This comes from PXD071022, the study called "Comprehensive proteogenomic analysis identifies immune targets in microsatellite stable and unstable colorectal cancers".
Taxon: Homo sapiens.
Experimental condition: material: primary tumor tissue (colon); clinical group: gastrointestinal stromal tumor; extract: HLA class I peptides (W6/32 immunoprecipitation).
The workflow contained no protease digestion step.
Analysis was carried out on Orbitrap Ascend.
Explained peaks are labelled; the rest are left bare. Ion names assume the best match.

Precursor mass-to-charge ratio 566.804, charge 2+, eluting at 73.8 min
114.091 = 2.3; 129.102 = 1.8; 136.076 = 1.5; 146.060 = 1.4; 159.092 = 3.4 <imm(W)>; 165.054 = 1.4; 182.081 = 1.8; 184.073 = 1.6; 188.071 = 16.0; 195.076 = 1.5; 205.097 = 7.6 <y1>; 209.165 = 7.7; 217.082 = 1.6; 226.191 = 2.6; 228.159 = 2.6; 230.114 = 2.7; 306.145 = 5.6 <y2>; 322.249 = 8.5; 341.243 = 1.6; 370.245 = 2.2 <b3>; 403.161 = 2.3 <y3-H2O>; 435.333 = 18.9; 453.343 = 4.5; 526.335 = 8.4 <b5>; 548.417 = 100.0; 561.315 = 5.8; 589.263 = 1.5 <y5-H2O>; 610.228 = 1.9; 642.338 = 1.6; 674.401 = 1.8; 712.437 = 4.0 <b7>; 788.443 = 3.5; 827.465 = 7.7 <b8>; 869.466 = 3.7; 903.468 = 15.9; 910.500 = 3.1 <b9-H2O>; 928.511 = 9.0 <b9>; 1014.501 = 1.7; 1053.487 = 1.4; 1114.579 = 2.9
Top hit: KQIGVSVDTW
Confidence: firm, 99%
Formula: C51H81N13O16 | Theoretical neutral mass: 1131.5924 Da | Explained intensity: 20% | Backbone bonds with an ion: 5 of 9 | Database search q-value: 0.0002 | Protein match: F-BAR and double SH3 domains protein 2 (FCHSD2, O94868) | Protein's organism: Homo sapiens
Probable second peptide in the scan: TQDNITVRW/2 at m/z 566.79, with 230.11 = b2; 561.32 = y4; 674.40 = y5; 788.44 = y6; 903.47 = y7